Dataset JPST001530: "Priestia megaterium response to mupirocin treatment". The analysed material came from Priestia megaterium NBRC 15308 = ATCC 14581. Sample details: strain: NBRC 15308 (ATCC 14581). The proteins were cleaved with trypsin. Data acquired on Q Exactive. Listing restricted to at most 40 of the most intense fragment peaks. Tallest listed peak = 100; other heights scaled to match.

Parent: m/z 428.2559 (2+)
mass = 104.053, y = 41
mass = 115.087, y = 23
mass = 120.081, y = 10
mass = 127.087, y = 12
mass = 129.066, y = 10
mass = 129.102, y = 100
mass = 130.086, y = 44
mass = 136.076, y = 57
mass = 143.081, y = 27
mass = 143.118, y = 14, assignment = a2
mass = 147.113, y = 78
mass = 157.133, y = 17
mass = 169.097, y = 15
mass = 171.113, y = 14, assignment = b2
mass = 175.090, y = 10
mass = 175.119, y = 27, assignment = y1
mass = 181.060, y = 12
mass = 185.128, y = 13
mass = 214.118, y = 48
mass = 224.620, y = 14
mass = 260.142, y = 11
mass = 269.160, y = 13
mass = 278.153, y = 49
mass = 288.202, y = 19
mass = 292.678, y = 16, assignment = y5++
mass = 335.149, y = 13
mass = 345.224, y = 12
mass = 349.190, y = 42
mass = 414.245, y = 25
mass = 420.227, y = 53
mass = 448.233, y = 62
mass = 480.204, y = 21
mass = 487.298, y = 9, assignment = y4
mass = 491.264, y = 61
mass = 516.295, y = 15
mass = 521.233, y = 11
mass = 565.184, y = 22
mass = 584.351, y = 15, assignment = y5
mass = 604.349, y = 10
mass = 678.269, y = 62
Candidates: {"VATPQLAR": 0.90}
Theoretical neutral mass: 854.4974 Da | Error: -0.2 ppm | Intensity explained: 8% | Bonds covered: 4 of 7 | Protein: Orotidine 5'-phosphate decarboxylase (pyrF, A0A0B6AVC0) | Measured neutral mass: 854.497 Da